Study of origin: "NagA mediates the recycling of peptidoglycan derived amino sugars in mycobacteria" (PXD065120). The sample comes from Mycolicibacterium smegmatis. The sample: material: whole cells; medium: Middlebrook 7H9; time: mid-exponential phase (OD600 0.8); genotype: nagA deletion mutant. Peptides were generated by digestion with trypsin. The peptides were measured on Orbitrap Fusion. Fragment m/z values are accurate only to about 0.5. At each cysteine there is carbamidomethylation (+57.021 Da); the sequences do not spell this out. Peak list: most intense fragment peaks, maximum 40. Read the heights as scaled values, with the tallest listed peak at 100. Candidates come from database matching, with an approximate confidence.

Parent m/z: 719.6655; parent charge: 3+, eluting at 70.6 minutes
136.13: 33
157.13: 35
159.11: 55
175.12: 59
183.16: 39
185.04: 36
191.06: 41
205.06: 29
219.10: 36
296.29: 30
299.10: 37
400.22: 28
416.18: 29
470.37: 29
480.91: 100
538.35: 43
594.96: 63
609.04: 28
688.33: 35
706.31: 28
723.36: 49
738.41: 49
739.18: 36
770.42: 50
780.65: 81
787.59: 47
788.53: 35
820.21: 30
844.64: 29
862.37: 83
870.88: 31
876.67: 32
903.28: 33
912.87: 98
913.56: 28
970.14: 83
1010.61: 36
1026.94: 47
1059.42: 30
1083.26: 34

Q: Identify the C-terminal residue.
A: Arginine, R.

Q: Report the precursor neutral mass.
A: Neutral mass = 3 × (m/z − 1.00728) = 2155.975 Da.

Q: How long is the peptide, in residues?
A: Its length is 19 residues.

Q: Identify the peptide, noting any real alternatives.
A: M(ox)ADTYNAWLDEGFARPGAR
P(correct): 99%

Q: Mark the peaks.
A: 480.91 -> y9^2 | 912.87 -> y16^2 | 862.37 -> y15^2 | 970.14 -> y17^2 | 780.65 -> y14^2 | 594.96 -> y11^2 | 175.12 -> y1 | 159.11 -> W immonium | 723.36 -> y13^2 | 538.35 -> y10^2 or y5-H2O | 191.06 -> a2 | 219.10 -> b2 | 157.13 -> y1-H2O | 688.33 -> y12^2 | 136.13 -> Y immonium | 416.18 -> y8^2 | 609.04 -> y16^3 | 400.22 -> y4

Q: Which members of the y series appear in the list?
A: y1, y4, y8, y9, y11, y12, y13, y14, y15, y16 and y17.

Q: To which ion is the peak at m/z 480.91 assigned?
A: mz=480.91; ion=y9^2; description=the last 9 residues (EGFARPGAR), charge 2+